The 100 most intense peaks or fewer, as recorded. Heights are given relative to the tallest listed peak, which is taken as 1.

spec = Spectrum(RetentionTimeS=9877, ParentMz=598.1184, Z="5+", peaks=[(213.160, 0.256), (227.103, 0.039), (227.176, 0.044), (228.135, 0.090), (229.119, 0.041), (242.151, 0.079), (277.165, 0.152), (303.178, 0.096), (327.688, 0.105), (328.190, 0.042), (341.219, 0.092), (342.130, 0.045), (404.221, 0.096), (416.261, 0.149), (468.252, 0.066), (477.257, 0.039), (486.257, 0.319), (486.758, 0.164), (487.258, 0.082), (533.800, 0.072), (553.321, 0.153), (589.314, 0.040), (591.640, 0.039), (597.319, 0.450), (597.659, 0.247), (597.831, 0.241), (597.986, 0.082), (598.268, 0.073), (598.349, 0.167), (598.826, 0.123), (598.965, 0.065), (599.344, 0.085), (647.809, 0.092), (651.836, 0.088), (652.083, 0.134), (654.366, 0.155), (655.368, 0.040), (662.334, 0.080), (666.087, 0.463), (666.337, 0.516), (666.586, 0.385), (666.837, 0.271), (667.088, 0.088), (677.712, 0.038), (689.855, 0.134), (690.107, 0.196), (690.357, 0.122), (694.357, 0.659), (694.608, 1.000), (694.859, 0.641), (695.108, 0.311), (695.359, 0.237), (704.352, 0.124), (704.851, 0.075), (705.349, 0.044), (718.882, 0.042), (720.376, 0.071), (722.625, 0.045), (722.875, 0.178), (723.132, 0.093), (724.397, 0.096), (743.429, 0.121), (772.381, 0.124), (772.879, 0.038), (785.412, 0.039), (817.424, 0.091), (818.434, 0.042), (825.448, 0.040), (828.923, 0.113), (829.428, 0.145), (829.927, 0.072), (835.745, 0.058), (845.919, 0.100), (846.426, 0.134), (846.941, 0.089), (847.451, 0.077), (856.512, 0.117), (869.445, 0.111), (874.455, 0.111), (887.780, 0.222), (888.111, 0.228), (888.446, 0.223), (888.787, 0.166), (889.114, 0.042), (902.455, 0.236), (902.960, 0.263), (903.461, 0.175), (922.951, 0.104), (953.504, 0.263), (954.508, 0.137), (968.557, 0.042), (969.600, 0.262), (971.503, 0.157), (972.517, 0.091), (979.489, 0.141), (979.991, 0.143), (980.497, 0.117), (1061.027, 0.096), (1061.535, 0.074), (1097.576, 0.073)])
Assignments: 303.178 [y(2) +QR], 416.261 [y(3) +L], 553.321 [y(4) +H], 277.165 [y(4)²⁺], 654.366 [y(5) +T], 327.688 [y(5)²⁺], 817.424 [y(6) +Y], 874.455 [y(7) +G], 971.503 [y(8) +P], 486.257 [y(8)²⁺], 887.780 [y(23)³⁺], 213.160 [b(2) +VL], 828.923 [b(15)²⁺], 953.504 [y(8)-H2O], 869.445 [b(16)-H2O²⁺], 328.190 [int(DVL)], 486.758 [y(8)²⁺ iso1], 487.258 [y(8)²⁺ iso2], 655.368 [y(5) iso1], 818.434 [y(6) iso1], 829.428 [b(15)²⁺ iso1], 829.927 [b(15)²⁺ iso2], 888.111 [y(23)³⁺ iso1], 888.446 [y(23)³⁺ iso2], 888.787 [y(23)³⁺ iso3], 954.508 [y(8)-H2O iso1]
Top hit: VLIGTMVDRAEAERDVLFPGYTHLQR (prob. 0.90)
Modified residues: none
Calculated mass: 2985.5495 Da
Explained intensity: 25%
Bonds covered: 10 of 25
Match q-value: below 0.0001
Protein match: Argininosuccinate lyase (Asl, Q91YI0)
Probably co-isolated: NILLSIGELPK, charge 2, m/z 598.87; its peaks: 228.135 [b(2)], 341.219 [b(3)], 743.429 [y(7)], 856.512 [y(8)], 969.600 [y(9)]

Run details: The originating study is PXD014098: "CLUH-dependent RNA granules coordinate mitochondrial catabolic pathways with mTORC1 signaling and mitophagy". The biological material was derived from Mus musculus. Experimental condition: material: primary hepatocytes; genotype: liver-specific Cluh knockout. The digestion used trypsin. The mass spectrometer used was Q Exactive, with HCD as the fragmentation method.